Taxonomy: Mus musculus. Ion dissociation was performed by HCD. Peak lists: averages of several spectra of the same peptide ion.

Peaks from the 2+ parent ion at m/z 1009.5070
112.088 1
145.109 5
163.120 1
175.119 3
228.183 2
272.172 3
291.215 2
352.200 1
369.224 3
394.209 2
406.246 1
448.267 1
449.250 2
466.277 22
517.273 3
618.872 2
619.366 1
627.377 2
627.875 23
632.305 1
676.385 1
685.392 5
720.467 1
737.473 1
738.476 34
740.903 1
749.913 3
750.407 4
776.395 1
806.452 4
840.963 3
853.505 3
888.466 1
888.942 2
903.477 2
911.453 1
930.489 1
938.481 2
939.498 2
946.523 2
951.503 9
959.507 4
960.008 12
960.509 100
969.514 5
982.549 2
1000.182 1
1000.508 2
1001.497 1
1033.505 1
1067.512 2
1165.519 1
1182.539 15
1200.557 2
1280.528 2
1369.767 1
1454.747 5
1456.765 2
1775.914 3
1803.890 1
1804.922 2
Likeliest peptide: (itraq4)-HS(ph)AEDK(itraq4)EDK(itraq4)PPPR (99%)
Modifications: an iTRAQ 4-plex tag on the N-terminus, phosphorylation on S2, an iTRAQ 4-plex tag on K6 and an iTRAQ 4-plex tag on K9 | Explained intensity: 73% | Bond coverage: 10 of 12 | Protein's organism: Mus musculus
Peak assignments:
immonium R-NH3	112.09
intact tag	145.11
y1+	175.12
y2+	272.17
y3-NH3+	352.20
y3+	369.22
y4-H2O+	448.27
y4-NH3+	449.25
y4+	466.28
internal EDK(itraq4)	517.27
y8-H2O++	618.87
y8-NH3++	619.37
y8++	627.88
internal DK(itraq4)ED	632.31
y9-H2O++	676.39
y9++	685.39
y5+	738.48
y10-H2O++	740.90
y10++	749.91
y10++ isotope	750.41
y6+	853.51
b6-H3PO4+	938.48
b6-H3PO4+ isotope	939.50
parent-H3PO4++	960.51
y7+	982.55
parent-H2O++	1000.51
b7+	1165.52
b8+	1280.53
y9+	1369.77
b9-H3PO4+	1454.75